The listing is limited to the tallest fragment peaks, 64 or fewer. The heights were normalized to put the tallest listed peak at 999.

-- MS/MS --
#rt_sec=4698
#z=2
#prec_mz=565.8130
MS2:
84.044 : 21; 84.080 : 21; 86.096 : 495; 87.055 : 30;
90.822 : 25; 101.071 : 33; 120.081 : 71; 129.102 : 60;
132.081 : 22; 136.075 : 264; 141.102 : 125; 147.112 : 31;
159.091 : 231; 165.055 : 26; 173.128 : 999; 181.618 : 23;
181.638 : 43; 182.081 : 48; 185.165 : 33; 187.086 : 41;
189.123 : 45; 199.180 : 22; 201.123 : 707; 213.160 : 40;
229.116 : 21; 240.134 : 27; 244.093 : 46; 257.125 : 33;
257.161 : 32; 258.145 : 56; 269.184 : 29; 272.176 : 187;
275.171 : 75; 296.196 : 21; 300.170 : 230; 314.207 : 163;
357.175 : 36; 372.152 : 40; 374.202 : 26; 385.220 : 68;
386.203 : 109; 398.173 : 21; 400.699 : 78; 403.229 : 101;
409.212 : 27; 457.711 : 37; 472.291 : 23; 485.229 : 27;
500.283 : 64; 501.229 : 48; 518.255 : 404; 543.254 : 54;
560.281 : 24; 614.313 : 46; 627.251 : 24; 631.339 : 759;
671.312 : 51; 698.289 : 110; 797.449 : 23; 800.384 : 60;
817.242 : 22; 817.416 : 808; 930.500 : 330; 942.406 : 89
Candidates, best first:
- SLLWIDQQK, 0.99
Modifications: none | Chemical formula: C52H83N13O15 | Monoisotopic mass: 1129.6132 Da | Precursor mass error: -1.5 ppm | Bonds covered: 7 of 8 | Precursor neutral mass: 1129.611 Da | Peptide ends: one end was not made by the enzyme
Ion assignments:
imm. Q-NH3: 84.04
imm. K-NH3: 84.08
imm. L/I: 86.10
imm. Q: 101.07
y1-H2O: 129.10
y1: 147.11
imm. W: 159.09
a2: 173.13
b2: 201.12
internal ID: 229.12
internal DQ: 244.09
internal QQ: 257.13
y2-H2O: 257.16
y2-NH3: 258.15
internal LW-CO: 272.18
y2: 275.17
b3-H2O: 296.20
internal LW: 300.17
b3: 314.21
internal IDQ: 357.18
internal DQQ: 372.15
y3-H2O: 385.22
y3-NH3: 386.20
y6-NH3^2: 400.70
y3: 403.23
y6^2: 409.21
a4: 472.29
b4: 500.28
y4-NH3: 501.23
y4: 518.26
internal WIDQ: 543.25
y5-NH3: 614.31
y5: 631.34
y6-NH3: 800.38
y6: 817.42
y7: 930.50

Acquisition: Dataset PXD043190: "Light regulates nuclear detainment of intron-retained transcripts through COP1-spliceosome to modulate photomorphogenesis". Organism(s): Arabidopsis thaliana. Experimental condition: genotype: DCS1 overexpression (YFP tag); treatment: immunoprecipitation bait DCS1 (YFP tag). The protease used was trypsin. Instrument = Orbitrap Fusion; fragmentation = HCD.